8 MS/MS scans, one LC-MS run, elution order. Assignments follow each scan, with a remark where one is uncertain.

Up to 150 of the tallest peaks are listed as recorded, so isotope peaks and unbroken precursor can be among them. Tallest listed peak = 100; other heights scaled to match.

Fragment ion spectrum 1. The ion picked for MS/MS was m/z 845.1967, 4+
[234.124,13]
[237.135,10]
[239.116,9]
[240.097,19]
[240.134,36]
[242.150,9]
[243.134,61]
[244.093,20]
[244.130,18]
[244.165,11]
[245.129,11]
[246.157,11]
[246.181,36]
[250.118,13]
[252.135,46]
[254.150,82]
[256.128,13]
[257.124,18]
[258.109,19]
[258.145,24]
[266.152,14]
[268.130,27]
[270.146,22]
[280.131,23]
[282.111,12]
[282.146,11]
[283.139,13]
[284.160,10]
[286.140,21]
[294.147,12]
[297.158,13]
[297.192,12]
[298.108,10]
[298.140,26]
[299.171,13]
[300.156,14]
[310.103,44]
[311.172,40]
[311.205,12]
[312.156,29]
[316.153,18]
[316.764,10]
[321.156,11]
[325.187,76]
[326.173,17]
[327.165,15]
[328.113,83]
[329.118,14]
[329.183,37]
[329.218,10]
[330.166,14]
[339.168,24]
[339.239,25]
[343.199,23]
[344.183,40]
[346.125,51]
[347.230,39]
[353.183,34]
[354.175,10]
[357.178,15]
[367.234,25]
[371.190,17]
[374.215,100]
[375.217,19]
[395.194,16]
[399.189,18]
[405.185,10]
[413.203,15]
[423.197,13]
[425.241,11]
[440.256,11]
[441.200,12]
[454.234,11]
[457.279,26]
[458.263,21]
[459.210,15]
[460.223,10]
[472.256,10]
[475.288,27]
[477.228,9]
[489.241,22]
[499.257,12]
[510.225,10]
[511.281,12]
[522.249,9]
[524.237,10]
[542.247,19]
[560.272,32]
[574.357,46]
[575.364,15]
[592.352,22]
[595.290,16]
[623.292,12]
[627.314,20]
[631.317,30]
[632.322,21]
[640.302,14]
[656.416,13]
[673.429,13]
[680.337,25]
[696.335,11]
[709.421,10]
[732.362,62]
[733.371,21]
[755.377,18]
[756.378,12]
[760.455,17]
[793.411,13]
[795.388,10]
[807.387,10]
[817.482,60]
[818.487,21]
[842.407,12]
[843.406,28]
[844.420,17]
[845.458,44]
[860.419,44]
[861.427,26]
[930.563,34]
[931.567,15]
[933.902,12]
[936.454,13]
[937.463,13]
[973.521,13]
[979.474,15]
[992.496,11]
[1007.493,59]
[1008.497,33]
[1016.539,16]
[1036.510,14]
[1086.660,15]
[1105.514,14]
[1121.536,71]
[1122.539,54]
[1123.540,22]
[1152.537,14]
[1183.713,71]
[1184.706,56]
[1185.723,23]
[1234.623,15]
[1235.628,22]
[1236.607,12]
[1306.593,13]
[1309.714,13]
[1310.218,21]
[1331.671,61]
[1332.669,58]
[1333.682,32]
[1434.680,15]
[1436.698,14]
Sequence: TIETDLSPTATQQQHVEEK[Carboxymethyl]PGVIGSVVQTVK (long shot)
Ions assigned:
mz,ion
240.13,internal-IGS-18
244.13,internal-GSV
246.18,y2
252.14,internal-PTA-18
254.15,internal-PGV
258.15,internal-IGS
268.13,internal-SPT-18
270.15,internal-PTA
286.14,internal-SPT
298.14,internal-DLS-18
311.17,internal-VQT-18
312.16,internal-TDL-18
316.15,internal-DLS
326.17,b3-18
328.11,internal-ETD-18
329.12,internal-ETD-18 iso1
329.18,internal-VQT
329.22,y3-18
330.17,internal-TDL
343.20,internal-GSVV
344.18,b3
346.13,internal-ETD
347.23,y3
357.18,internal-SPTA
367.23,internal-PGVI
395.19,internal-EK[Carboxymethyl]P-18
413.20,internal-EK[Carboxymethyl]P
457.28,y13^3+
458.26,y4-17
459.21,internal-IETD
475.29,y4
542.25,b5-18
574.36,y5
575.36,y5 iso1
592.35,y12^2+
627.31,internal-PTATQQ
673.43,y6
732.36,b19^3+
760.46,y7
817.48,y8
818.49,y8 iso1
930.56,y9
931.57,y9 iso1
1086.66,y11
1183.71,y12
1184.71,y12 iso1
1309.71,y24^2+
1310.22,y24^2+ iso1

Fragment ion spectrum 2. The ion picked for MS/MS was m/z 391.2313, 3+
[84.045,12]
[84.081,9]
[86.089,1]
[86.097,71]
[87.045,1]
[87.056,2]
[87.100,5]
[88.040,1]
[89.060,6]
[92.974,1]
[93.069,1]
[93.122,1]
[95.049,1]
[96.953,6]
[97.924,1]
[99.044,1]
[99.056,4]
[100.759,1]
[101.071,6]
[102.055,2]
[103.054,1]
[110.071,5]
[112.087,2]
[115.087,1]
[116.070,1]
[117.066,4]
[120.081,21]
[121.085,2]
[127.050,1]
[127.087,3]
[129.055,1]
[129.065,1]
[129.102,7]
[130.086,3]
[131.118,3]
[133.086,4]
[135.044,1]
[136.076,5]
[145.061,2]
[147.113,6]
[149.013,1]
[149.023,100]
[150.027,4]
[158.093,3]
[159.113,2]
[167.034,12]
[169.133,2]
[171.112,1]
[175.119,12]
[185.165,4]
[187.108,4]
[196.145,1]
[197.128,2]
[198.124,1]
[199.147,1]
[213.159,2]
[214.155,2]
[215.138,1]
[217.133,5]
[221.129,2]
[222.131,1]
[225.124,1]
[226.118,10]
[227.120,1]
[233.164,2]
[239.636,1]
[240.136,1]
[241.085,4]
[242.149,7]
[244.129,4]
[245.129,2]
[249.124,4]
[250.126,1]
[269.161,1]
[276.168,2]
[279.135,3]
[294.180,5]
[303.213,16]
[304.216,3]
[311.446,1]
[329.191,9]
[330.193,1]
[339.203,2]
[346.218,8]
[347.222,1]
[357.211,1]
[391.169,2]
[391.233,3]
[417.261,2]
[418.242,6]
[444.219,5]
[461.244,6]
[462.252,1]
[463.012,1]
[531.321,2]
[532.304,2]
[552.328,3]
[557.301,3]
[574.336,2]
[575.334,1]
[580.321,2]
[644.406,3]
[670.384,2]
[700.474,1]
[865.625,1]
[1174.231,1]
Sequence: GSVLQILDK[Carbamyl]R (very likely)
Molecular formula: C50H90N16O16; Mass error: -0.0 ppm; Explained intensity: 35%
Ions assigned:
mz,ion
84.05,Imm-Q-17
86.10,Imm-L/I
87.10,Imm-L/I iso1
88.04,Imm-D
101.07,Imm-Q
112.09,Imm-R-17
117.07,a2
127.05,b2-18
145.06,b2
158.09,y1-17
175.12,y1
226.12,b3-18
227.12,b3-18 iso1
244.13,b3
329.19,y2-17
330.19,y2-17 iso1
339.20,b4-18
346.22,y2
347.22,y2 iso1
357.21,b4
391.23,parent^3+
444.22,y3-17
461.24,y3
462.25,y3 iso1
557.30,y4-17
574.34,y4
575.33,y4 iso1
670.38,y5-17

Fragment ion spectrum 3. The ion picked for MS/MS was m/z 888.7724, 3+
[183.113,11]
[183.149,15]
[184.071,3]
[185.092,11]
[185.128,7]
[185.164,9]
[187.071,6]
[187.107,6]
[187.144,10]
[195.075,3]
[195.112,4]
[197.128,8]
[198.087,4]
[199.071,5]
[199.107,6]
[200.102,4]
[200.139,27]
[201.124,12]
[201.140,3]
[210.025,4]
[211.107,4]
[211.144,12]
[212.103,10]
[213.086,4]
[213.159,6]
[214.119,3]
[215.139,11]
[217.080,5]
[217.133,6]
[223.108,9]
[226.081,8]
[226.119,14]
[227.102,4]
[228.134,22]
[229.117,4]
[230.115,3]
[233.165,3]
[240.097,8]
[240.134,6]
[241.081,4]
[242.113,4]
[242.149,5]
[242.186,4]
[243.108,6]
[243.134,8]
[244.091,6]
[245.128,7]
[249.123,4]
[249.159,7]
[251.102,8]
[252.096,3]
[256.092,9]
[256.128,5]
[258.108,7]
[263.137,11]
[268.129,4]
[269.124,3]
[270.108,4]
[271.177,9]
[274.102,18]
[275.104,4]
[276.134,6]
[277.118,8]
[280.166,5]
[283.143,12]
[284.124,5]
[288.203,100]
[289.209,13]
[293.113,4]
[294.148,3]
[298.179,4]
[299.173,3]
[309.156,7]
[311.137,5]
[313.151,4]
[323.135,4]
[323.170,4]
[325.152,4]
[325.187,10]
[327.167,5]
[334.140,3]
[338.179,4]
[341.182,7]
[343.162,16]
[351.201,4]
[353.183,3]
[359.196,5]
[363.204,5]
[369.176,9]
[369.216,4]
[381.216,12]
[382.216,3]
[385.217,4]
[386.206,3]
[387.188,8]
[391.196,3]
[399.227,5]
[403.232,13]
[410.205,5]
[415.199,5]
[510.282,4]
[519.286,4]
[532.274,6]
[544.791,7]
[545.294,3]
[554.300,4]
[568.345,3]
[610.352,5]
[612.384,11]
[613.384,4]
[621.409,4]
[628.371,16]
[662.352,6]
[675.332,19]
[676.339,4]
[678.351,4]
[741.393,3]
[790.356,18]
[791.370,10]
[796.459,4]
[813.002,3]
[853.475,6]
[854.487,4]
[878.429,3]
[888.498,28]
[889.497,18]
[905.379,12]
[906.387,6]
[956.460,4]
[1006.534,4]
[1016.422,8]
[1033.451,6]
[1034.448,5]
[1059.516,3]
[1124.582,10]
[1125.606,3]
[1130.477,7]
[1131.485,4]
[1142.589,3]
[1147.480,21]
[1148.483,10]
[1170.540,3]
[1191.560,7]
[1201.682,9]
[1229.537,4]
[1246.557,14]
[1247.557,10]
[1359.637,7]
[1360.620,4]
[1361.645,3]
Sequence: GDTIKIPAGTTSYLVNQDDE[Methyl]EDLR (toss-up); alternatively GDTIKLPAGTTSYLVNQDDE[Methyl]EDLR (toss-up)
I/L variants: identical fragment masses.
Ions assigned (best match):
mz,ion
212.10,internal-AGT-18
226.12,internal-PAG
230.12,internal-AGT
256.09,b3-18
271.18,y2-17
274.10,b3
275.10,b3 iso1
288.20,y2
289.21,y2 iso1
327.17,internal-PAGT
359.20,a4
369.18,b4-18
385.22,y3-18
386.21,y3-17
387.19,b4
403.23,y3
519.29,b11-18^2+
532.27,y4
610.35,b6-18
628.37,b6
675.33,y5
676.34,y5 iso1
790.36,y6
796.46,b8
853.48,b9
905.38,y7
906.39,y7 iso1
1016.42,y8-17
1033.45,y8
1034.45,y8 iso1
1124.58,b12-18
1130.48,y9-17
1131.49,y9-17 iso1
1142.59,b12
1147.48,y9
1148.48,y9 iso1
1229.54,y10-17
1246.56,y10
1247.56,y10 iso1
1359.64,y11

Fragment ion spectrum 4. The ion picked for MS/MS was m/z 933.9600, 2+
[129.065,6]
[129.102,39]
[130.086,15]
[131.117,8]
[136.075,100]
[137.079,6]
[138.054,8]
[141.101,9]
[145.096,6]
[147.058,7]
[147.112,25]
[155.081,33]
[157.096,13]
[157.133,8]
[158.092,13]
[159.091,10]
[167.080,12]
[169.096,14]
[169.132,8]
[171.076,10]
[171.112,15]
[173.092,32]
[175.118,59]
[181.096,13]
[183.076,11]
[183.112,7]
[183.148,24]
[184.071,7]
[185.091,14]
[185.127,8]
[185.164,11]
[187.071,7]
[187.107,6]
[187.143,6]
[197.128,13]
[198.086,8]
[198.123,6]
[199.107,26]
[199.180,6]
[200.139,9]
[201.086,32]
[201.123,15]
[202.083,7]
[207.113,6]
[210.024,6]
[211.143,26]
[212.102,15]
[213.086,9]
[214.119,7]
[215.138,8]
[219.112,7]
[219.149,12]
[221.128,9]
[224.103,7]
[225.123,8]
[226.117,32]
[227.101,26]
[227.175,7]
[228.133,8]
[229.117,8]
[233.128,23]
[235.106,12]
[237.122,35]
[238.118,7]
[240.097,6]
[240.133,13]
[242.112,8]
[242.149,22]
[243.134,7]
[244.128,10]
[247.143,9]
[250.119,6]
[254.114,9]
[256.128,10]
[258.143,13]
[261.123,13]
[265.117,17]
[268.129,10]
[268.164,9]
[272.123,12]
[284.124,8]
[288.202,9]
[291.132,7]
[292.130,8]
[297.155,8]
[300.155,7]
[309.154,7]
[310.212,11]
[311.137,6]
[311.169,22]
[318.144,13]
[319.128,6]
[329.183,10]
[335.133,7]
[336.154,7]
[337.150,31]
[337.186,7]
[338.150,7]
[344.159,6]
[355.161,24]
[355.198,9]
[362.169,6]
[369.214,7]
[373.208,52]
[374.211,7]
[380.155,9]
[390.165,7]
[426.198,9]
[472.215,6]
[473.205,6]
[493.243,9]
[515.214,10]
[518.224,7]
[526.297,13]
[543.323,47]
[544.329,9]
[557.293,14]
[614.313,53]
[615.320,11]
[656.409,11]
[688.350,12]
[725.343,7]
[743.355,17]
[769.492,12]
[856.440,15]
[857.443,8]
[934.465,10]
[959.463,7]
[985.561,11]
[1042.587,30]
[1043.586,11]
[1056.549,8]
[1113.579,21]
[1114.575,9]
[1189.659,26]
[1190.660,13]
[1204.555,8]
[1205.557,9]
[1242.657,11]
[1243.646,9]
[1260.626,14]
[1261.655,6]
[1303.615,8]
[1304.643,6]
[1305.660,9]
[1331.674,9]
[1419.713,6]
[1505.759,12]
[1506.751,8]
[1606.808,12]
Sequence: not identified

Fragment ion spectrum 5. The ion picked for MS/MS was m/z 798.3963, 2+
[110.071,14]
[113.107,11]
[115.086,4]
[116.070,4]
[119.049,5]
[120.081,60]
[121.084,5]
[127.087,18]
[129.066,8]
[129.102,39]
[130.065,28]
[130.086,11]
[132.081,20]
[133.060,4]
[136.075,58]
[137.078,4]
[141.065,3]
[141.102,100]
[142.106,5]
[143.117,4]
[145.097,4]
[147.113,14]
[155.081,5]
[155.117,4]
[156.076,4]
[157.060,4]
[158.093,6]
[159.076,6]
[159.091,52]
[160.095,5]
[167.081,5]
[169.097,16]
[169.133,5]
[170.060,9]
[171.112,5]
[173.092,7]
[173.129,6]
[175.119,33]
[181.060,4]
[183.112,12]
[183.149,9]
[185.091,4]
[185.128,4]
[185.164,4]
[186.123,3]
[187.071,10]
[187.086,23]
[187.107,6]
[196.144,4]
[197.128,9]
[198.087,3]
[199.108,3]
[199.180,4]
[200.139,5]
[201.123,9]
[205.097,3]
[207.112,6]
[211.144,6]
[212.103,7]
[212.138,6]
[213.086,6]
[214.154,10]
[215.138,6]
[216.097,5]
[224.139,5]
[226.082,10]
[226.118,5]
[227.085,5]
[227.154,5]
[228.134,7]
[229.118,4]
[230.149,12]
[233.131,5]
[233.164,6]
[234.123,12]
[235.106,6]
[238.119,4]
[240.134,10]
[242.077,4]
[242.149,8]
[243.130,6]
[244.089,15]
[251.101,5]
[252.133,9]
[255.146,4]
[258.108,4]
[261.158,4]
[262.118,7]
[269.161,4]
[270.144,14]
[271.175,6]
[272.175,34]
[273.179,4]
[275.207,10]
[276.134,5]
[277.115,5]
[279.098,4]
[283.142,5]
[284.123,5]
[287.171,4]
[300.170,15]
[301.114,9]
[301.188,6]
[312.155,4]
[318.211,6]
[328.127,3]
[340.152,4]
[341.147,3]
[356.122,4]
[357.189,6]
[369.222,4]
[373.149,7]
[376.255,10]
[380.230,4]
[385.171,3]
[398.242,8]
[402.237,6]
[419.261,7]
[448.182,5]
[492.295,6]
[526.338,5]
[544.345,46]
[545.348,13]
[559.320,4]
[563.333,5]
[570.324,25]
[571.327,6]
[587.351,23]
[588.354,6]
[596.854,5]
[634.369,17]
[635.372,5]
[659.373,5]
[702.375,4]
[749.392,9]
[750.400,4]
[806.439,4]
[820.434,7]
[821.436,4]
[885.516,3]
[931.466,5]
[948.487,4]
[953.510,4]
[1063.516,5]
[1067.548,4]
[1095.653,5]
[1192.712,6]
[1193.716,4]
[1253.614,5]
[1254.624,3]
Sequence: LWGENFFDPATK[Carbamyl]K (long shot); alternatively [Carbamyl]-LWGENFFDPATKK (long shot)
Positional isomers that this scan does not fully resolve.
Ions assigned (best match):
mz,ion
120.08,Imm-F
121.08,Imm-F iso1
129.10,y1-18
130.09,y1-17
147.11,y1
159.09,Imm-W
160.10,Imm-W iso1
252.13,internal-PAT-18
270.14,internal-PAT
272.18,a2
273.18,a2 iso1
284.12,internal-DPA
300.17,b2
301.11,internal-GEN
301.19,y2-17
318.21,y2
357.19,b3
373.15,internal-WGE
385.17,internal-DPAT
402.24,y3-17
419.26,y3
448.18,internal-GENF
570.32,y5-17
571.33,y5-17 iso1
587.35,y5
588.35,y5 iso1
702.38,y6

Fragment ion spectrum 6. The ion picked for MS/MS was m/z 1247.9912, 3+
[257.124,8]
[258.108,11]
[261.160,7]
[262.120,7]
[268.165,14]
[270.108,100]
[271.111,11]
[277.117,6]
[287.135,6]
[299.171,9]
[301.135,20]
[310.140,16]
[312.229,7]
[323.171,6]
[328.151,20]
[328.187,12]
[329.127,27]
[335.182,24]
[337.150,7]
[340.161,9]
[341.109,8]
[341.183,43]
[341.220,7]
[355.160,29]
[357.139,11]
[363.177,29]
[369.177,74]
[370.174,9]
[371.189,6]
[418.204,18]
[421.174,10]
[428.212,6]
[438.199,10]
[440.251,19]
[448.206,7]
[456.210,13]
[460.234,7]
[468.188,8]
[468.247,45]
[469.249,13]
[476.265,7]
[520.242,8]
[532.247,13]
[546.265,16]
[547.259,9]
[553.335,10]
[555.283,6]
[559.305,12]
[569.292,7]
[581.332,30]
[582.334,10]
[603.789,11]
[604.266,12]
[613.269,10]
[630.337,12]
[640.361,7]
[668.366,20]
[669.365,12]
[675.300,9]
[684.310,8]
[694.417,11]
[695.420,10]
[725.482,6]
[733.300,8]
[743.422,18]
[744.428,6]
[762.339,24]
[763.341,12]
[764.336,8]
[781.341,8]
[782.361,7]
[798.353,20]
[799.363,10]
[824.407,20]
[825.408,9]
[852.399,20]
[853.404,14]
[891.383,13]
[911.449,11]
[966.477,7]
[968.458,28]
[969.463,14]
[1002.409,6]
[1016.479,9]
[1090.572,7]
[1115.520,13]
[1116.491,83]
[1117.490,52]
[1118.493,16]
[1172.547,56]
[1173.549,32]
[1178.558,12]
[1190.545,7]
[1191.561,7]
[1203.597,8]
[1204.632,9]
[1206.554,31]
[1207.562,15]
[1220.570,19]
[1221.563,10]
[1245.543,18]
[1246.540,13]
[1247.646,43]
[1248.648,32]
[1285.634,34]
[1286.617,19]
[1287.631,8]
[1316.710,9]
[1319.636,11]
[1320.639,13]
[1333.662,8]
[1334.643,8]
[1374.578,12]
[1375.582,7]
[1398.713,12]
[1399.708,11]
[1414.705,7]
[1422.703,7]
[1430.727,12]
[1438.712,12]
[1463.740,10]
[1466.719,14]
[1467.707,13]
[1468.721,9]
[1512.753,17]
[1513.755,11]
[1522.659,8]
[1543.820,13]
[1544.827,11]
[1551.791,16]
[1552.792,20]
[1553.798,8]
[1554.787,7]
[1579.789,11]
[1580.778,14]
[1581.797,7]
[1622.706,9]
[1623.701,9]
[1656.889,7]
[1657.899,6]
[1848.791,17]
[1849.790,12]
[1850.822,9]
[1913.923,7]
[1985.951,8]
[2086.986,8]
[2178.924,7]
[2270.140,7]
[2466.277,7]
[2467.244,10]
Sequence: LSPGDVVIIPAGHPVAISASSNLNLVGFGINAENNQ[Deamidated]R (long shot); alternatively LSPGDVVIIPAGHPVAISASSNLNLVGFGINAENN[Deamidated]QR (long shot)
Positional isomers that this scan does not fully resolve.
Ions assigned (best match):
mz,ion
287.14,y2-17
418.20,y3
532.25,y4
569.29,b6
668.37,b7
669.37,b7 iso1
1016.48,y9
1220.57,y11
1319.64,y12
1320.64,y12 iso1
1414.71,y13-18

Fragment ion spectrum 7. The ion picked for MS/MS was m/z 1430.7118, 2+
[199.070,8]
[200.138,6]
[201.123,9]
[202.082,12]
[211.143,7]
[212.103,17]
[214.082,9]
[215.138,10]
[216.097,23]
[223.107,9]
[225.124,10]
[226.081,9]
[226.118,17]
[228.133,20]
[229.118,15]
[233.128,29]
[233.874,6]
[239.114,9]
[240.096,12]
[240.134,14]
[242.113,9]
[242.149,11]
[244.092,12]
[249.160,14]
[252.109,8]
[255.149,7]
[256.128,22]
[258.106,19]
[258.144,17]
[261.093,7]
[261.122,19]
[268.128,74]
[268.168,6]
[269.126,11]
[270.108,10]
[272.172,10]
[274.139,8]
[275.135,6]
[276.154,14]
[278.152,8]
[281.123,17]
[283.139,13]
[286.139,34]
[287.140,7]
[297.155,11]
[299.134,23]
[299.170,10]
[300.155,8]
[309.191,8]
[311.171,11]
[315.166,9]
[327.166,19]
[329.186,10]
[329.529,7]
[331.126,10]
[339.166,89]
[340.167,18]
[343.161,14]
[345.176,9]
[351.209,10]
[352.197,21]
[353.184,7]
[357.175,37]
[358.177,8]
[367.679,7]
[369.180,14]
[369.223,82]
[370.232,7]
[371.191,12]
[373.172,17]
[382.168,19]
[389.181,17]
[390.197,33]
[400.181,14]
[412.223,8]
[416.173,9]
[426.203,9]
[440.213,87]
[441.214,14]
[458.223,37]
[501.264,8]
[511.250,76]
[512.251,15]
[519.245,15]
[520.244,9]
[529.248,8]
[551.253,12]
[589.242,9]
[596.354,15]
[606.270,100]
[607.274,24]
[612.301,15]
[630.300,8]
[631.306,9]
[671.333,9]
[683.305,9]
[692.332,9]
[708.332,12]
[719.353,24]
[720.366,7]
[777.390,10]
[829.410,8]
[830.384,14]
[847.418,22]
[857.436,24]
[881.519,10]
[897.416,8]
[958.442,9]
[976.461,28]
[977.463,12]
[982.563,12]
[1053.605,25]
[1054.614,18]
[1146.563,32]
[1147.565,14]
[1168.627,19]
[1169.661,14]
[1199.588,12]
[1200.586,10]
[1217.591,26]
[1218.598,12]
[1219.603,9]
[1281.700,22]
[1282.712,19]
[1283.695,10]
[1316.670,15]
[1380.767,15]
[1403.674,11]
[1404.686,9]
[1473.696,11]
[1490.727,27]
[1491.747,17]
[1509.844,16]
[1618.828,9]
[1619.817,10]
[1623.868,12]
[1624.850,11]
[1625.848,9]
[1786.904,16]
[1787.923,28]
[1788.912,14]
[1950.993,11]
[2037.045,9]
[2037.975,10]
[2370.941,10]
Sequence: YIPSNTFSYYDQ[Deamidated]VLDATATLGAVPPR (likely); alternatively YIPSNTFSYYDQVLDATATLGAVPPR picked at isotope +1 (long shot)
The extra dalton could be deamidation or an isotope peak.
Ions assigned (best match):
mz,ion
249.16,a2
255.15,y2-17
272.17,y2
352.20,y3-17
369.22,y3
596.35,y6
881.52,y9
982.56,y10
1053.61,y11
1054.61,y11 iso1
1168.63,y12
1281.70,y13
1282.71,y13 iso1
1380.77,y14
1509.84,y15
1624.85,y16
1625.85,y16 iso1
1787.92,y17
1788.91,y17 iso1
1950.99,y18
2037.98,y19

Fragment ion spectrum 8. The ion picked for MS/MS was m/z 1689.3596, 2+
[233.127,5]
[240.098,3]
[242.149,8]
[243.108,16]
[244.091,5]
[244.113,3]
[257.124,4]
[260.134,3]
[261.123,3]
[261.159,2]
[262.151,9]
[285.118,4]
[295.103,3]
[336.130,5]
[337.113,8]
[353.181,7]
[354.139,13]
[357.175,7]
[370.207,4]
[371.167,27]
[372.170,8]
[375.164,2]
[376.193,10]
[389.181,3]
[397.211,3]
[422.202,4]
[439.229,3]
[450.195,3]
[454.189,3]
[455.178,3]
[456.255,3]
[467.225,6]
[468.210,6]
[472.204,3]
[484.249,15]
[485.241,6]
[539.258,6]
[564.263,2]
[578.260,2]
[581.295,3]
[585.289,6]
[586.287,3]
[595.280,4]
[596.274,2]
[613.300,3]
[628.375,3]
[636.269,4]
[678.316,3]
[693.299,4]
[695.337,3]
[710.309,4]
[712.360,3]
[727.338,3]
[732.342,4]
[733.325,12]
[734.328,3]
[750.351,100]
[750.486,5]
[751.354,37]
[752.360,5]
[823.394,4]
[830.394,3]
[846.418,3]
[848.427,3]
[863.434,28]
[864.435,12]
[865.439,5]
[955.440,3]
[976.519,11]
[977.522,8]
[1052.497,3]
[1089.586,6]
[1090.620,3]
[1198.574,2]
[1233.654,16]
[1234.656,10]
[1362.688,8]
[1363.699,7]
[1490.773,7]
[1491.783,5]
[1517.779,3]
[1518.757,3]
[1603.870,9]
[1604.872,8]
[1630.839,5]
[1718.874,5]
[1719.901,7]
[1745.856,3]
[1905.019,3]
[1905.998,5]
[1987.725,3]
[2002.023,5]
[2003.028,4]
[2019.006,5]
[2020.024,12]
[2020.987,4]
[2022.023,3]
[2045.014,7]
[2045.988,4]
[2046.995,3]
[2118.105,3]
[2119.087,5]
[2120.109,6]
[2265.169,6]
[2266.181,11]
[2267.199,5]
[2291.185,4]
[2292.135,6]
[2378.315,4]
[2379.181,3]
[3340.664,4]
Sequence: YPQLQDLDIFISSVEIKEGALMLPHYNSR picked at isotope +1 (very likely)
Molecular formula: C153H238N38O46S; Explained intensity: 15%
Ions assigned:
mz,ion
233.13,a2
261.12,b2
262.15,y2
371.17,b3-18
372.17,b3-18 iso1
376.19,y3
389.18,b3
484.25,b4-18
485.24,b4-17
539.26,y4
613.30,b5-17
727.34,b6-18
955.44,b8-18
2119.09,b18
2291.19,y20

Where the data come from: The digesting enzyme was trypsin. Fragmentation by HCD.